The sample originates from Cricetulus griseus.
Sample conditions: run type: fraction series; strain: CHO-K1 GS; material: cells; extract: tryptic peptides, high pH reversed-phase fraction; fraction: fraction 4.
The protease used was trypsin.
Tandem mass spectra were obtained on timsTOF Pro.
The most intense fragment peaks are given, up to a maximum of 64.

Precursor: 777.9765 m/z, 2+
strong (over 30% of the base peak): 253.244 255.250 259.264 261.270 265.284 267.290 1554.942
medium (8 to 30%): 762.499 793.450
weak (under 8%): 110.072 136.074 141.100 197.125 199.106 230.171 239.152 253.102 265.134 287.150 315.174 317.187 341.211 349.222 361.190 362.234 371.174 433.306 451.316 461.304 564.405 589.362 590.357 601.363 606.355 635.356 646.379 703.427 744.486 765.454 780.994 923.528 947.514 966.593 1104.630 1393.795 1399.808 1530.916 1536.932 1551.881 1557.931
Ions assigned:
- 451.316: y1 +K(tmtpro)
- 564.405: y2 +I
- 762.499: y4 +PT
- 966.593: y6 +GF
- 362.234: b1 +(tmtpro)-G
- 461.304: b2 +V
- 589.362: b3 +Q
- 646.379: b4 +G
- 793.450: b5 +F
- 1104.630: b8 +PTI
- 744.486: y4-H2O
- 433.306: a2
- 765.454: a5
- 1554.942: p
Best candidate: (tmtpro)-GVQGFPTIK(tmtpro) (0.90)
Modified residues: a TMTpro tag on the N-terminus and a TMTpro tag on K9 | Share of listed intensity explained: 26% | Protein match: Protein disulfide-isomerase A6 (Pdia6, A0A8C2MCQ6) | Position in protein: 99-107 | Neutral mass: 1553.938 Da | Residues the ladder does not order: P6-T7